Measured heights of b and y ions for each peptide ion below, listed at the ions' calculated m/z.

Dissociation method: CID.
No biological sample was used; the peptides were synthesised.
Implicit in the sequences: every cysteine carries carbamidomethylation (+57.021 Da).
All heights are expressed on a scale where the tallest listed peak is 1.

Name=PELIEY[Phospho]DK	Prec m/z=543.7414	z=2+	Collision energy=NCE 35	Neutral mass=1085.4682
|m/z|Int.|label|
|:---|:---|:---|
|227.103|0.46|b(2)|
|262.140|0.03|y(2)|
|340.187|0.41|b(3)|
|374.152|0.01|y(5)++|
|430.694|0.01|y(6)++|
|453.271|0.14|b(4)|
|495.215|0.06|y(7)++|
|505.169|0.23|y(3)|
|582.313|0.09|b(5)|
|634.212|0.46|y(4)|
|747.296|0.69|y(5)|
|825.343|0.04|b(6)|
|860.380|1.00|y(6)|
|940.370|0.11|b(7)|
|989.423|0.10|y(7)|
//

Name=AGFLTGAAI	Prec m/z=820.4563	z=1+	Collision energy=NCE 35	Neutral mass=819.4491
|m/z|Int.|label|
|:---|:---|:---|
|389.218|0.01|b(4)|
|432.245|0.11|y(5)|
|490.266|0.10|b(5)|
|545.329|0.07|y(6)|
|547.287|0.08|b(6)|
|618.325|0.61|b(7)|
|689.362|1.00|b(8)|
|692.398|0.03|y(7)|
//

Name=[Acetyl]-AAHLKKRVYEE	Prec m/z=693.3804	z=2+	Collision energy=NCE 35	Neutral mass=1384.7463
|m/z|Int.|label|
|:---|:---|:---|
|322.151|0.66|b(3)|
|424.267|0.03|b(7)++|
|435.235|0.30|b(4)|
|440.166|0.02|y(3)|
|473.801|0.06|b(8)++|
|532.809|0.04|y(8)++|
|539.235|0.02|y(4)|
|555.333|0.47|b(9)++|
|563.330|0.13|b(5)|
|601.338|0.27|y(9)++|
|619.854|1.00|b(10)++|
|636.857|0.23|y(10)++|
|695.336|0.02|y(5)|
|823.431|0.63|y(6)|
|847.526|0.09|b(7)|
|946.594|0.09|b(8)|
|951.526|0.78|y(7)|
|1064.610|0.44|y(8)|
|1109.658|0.03|b(9)|
|1201.669|0.03|y(9)|
//

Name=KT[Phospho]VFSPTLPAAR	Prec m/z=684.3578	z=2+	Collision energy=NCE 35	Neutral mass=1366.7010
|m/z|Int.|label|
|:---|:---|:---|
|310.116|0.15|b(2)|
|363.219|0.03|y(7)++|
|406.735|0.02|y(8)++|
|409.185|0.03|b(3)|
|414.246|0.59|y(4)|
|477.738|0.01|b(8)++|
|480.269|0.03|y(9)++|
|526.265|0.02|b(9)++|
|527.330|0.14|y(5)|
|556.253|0.12|b(4)|
|561.783|0.01|b(10)++|
|597.302|0.03|b(11)++|
|620.310|0.03|y(11)++|
|628.378|0.09|y(6)|
|643.285|0.20|b(5)|
|725.430|1.00|y(7)|
|812.462|0.64|y(8)|
|841.386|0.01|b(7)|
|954.470|0.16|b(8)|
|959.531|0.53|y(9)|
|1058.599|0.37|y(10)|
|1193.597|0.02|b(11)|
|1239.613|0.09|y(11)|
//

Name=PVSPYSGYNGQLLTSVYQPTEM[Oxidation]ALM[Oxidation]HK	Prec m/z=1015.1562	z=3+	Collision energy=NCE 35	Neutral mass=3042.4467
|m/z|Int.|label|
|:---|:---|:---|
|284.172|0.02|y(2)|
|381.213|0.02|b(4)|
|431.207|0.03|y(3)|
|446.207|0.02|y(7)++|
|496.731|0.02|y(8)++|
|544.291|0.08|y(4)|
|545.257|0.15|y(9)++|
|609.286|0.05|y(10)++|
|615.328|0.03|y(5)|
|631.309|0.06|b(6)|
|688.330|0.12|b(7)|
|690.818|0.07|y(11)++|
|740.352|0.11|y(12)++|
|762.364|0.06|y(6)|
|783.868|0.08|y(13)++|
|834.392|0.13|y(14)++|
|851.393|0.11|b(8)|
|890.934|0.06|y(15)++|
|891.406|0.08|y(7)|
|947.476|0.10|y(16)++|
|965.436|0.08|b(9)|
|992.454|0.06|y(8)|
|1022.458|0.03|b(10)|
|1040.016|0.08|y(18)++|
|1089.507|0.60|y(9)|
|1097.038|0.08|y(19)++|
|1150.516|0.10|b(11)|
|1178.569|0.13|y(20)++|
|1207.080|0.27|y(21)++|
|1217.565|0.08|y(10)|
|1250.596|0.21|y(22)++|
|1263.600|0.14|b(12)|
|1332.128|0.02|y(23)++|
|1376.684|0.10|b(13)|
|1380.629|1.00|y(11)|
|1449.178|0.04|b(26)++|
|1473.704|0.04|y(26)++|
|1477.732|0.05|b(14)|
|1479.697|0.06|y(12)|
|1564.764|0.02|b(15)|
|1566.729|0.03|y(13)|
|1663.833|0.05|b(16)|
|1667.777|0.03|y(14)|
|1826.896|0.01|b(17)|
|1954.954|0.03|b(18)|
//

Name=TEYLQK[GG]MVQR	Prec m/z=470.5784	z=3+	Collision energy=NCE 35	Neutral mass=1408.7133
|m/z|Int.|label|
|:---|:---|:---|
|175.119|0.05|y(1)|
|201.627|0.03|y(3)++|
|231.098|0.19|b(2)|
|267.147|0.01|y(4)++|
|303.178|0.10|y(2)|
|388.216|0.16|y(5)++|
|394.161|0.09|b(3)|
|402.246|0.19|y(3)|
|439.224|0.07|b(6)++|
|452.245|0.26|y(6)++|
|504.745|0.02|b(7)++|
|507.245|0.04|b(4)|
|508.787|0.10|y(7)++|
|533.286|0.19|y(4)|
|554.279|0.03|b(8)++|
|590.319|1.00|y(8)++|
|618.308|0.03|b(9)++|
|635.304|0.05|b(5)|
|654.840|0.07|y(9)++|
|775.424|0.03|y(5)|
|877.441|0.02|b(6)|
|903.483|0.01|y(6)|
//

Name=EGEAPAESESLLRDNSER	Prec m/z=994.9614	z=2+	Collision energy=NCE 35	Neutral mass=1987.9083
|m/z|Int.|label|
|:---|:---|:---|
|505.237|0.38|y(4)|
|545.286|0.09|y(9)++|
|620.263|0.09|y(5)|
|653.323|0.30|y(11)++|
|717.845|0.02|y(12)++|
|801.890|0.13|y(14)++|
|837.408|1.00|y(15)++|
|900.358|0.02|b(9)|
|901.929|0.04|y(16)++|
|930.440|0.40|y(17)++|
|987.390|0.04|b(10)|
|1089.565|0.11|y(9)|
|1305.639|0.04|y(11)|
|1369.659|0.04|b(13)|
|1434.682|0.02|y(12)|
|1484.686|0.32|b(14)|
|1814.804|0.09|b(17)|
//

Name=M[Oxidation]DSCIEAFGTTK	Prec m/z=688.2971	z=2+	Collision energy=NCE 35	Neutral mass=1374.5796
|m/z|Int.|label|
|:---|:---|:---|
|248.160|0.05|y(2)|
|263.070|0.25|b(2)|
|349.208|0.09|y(3)|
|350.102|0.10|b(3)|
|406.230|0.48|y(4)|
|510.132|0.11|b(4)|
|513.750|0.02|y(9)++|
|553.298|0.42|y(5)|
|557.266|0.03|y(10)++|
|623.216|0.22|b(5)|
|624.335|1.00|y(6)|
|752.259|0.16|b(6)|
|753.378|0.91|y(7)|
|823.296|0.18|b(7)|
|866.462|0.38|y(8)|
|970.365|0.31|b(8)|
|1026.492|0.39|y(9)|
|1027.386|0.25|b(9)|
|1113.525|0.41|y(10)|
|1128.434|0.06|b(10)|
|1228.551|0.06|y(11)|
|1229.481|0.05|b(11)|
//

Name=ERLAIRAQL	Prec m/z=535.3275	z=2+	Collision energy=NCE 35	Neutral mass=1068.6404
|m/z|Int.|label|
|:---|:---|:---|
|260.160|0.01|y(2)|
|286.151|0.06|b(2)|
|331.198|0.01|y(3)|
|370.232|0.10|b(6)++|
|399.235|0.02|b(3)|
|405.751|0.05|b(7)++|
|470.272|0.44|b(4)|
|470.806|1.00|y(8)++|
|487.299|0.06|y(4)|
|583.356|0.06|b(5)|
|600.383|0.05|y(5)|
|671.420|0.09|y(6)|
|739.457|0.02|b(6)|
|784.504|0.16|y(7)|
|810.494|0.02|b(7)|
|938.553|0.02|b(8)|
//

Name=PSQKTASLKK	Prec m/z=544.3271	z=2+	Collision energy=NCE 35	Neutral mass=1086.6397
|m/z|Int.|label|
|:---|:---|:---|
|185.092|0.08|b(2)|
|275.208|0.15|y(2)|
|313.151|0.18|b(3)|
|388.292|0.18|y(3)|
|407.227|0.03|b(8)++|
|441.246|0.33|b(4)|
|452.285|0.15|y(8)++|
|471.274|1.00|b(9)++|
|475.324|0.15|y(4)|
|495.801|0.67|y(9)++|
|613.330|0.15|b(6)|
|647.409|0.95|y(6)|
|700.362|0.13|b(7)|
|775.504|0.49|y(7)|
|813.446|0.82|b(8)|
|903.562|0.21|y(8)|
|941.541|1.00|b(9)|
|990.594|0.10|y(9)|
//

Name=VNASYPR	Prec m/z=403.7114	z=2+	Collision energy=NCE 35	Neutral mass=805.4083
|m/z|Int.|label|
|:---|:---|:---|
|214.119|0.41|b(2)|
|272.172|0.15|y(2)|
|285.156|0.20|b(3)|
|297.156|0.02|y(5)++|
|354.177|0.10|y(6)++|
|372.188|0.05|b(4)|
|435.235|0.41|y(3)|
|522.267|0.44|y(4)|
|535.251|0.03|b(5)|
|593.304|1.00|y(5)|
|707.347|0.13|y(6)|
//

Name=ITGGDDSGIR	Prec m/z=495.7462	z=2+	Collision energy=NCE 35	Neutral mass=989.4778
|m/z|Int.|label|
|:---|:---|:---|
|175.119|0.02|y(1)|
|215.139|0.27|b(2)|
|345.224|0.03|y(3)|
|388.680|0.05|y(8)++|
|432.257|0.06|y(4)|
|439.204|0.21|y(9)++|
|444.209|0.03|b(5)|
|547.283|0.05|y(5)|
|559.236|0.03|b(6)|
|662.310|0.03|y(6)|
|719.332|0.06|y(7)|
|776.353|1.00|y(8)|
|877.401|0.15|y(9)|
//